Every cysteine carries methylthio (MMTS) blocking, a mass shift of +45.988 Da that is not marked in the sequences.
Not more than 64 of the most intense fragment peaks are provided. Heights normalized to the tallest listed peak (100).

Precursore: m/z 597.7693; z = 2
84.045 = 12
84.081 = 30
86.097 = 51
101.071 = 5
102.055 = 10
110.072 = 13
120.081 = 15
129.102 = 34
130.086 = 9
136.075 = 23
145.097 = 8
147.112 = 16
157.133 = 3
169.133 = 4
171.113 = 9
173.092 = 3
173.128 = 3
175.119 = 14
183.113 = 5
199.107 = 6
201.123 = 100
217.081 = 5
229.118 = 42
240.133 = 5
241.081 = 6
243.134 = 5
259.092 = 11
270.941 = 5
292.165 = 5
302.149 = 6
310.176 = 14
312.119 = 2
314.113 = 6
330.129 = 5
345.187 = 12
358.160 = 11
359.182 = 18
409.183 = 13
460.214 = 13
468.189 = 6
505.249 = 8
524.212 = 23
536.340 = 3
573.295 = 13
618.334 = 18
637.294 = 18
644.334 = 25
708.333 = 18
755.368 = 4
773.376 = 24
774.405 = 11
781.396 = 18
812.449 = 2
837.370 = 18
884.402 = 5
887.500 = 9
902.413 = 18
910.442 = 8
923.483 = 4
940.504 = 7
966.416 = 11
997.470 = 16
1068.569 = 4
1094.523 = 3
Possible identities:
- DLEEALDSM[Oxidation]R (0.99)
Chemical formula: C47H79N13O21S
Monoisotopic mass: 1193.5234 Da
Share of listed intensity explained: 54%
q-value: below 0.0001
Protein match: Catabolic L-serine/threonine dehydratase (CHA1, P25379)
Residues: 325-334
Taxon: Saccharomyces cerevisiae
Measured neutral mass: 1193.524 Da
Order taken from the database: D1-L2, S8-M9
Ions assigned:
84.045 = 12 imm(E-H2O)
84.081 = 30 n/a
86.097 = 51 imm(L/I)
101.071 = 5 n/a
102.055 = 10 imm(E)
110.072 = 13 n/a
120.081 = 15 n/a
129.102 = 34 n/a
130.086 = 9 n/a
136.075 = 23 n/a
145.097 = 8 n/a
147.112 = 16 n/a
157.133 = 3 n/a
169.133 = 4 n/a
171.113 = 9 n/a
173.092 = 3 n/a
173.128 = 3 n/a
175.119 = 14 y1
183.113 = 5 n/a
199.107 = 6 n/a
201.123 = 100 a2
217.081 = 5 n/a
229.118 = 42 b2
240.133 = 5 n/a
241.081 = 6 n/a
243.134 = 5 n/a
259.092 = 11 n/a
270.941 = 5 n/a
292.165 = 5 n/a
302.149 = 6 n/a
310.176 = 14 n/a
312.119 = 2 internal-EEA-H2O
314.113 = 6 n/a
330.129 = 5 internal-EEA
345.187 = 12 y3-CH4SO
358.160 = 11 b3
359.182 = 18 n/a
409.183 = 13 y3
460.214 = 13 y4-CH4SO
468.189 = 6 n/a
505.249 = 8 n/a
524.212 = 23 y4
536.340 = 3 n/a
573.295 = 13 y5-CH4SO
618.334 = 18 n/a
637.294 = 18 y5
644.334 = 25 y6-CH4SO
708.333 = 18 y6
755.368 = 4 n/a
773.376 = 24 y7-CH4SO
774.405 = 11 n/a
781.396 = 18 n/a
812.449 = 2 n/a
837.370 = 18 y7
884.402 = 5 n/a
887.500 = 9 n/a
902.413 = 18 y8-CH4SO
910.442 = 8 n/a
923.483 = 4 n/a
940.504 = 7 n/a
966.416 = 11 y8
997.470 = 16 n/a
1068.569 = 4 n/a
1094.523 = 3 n/a

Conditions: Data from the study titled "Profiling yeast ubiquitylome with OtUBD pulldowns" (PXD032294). Material from Saccharomyces cerevisiae was analysed. Conditions of this sample: material: whole cell lysate, affinity pulldown eluate; medium: YPD; time: mid-exponential phase. The peptides come from proteins digested with trypsin. Spectrometer: Q Exactive.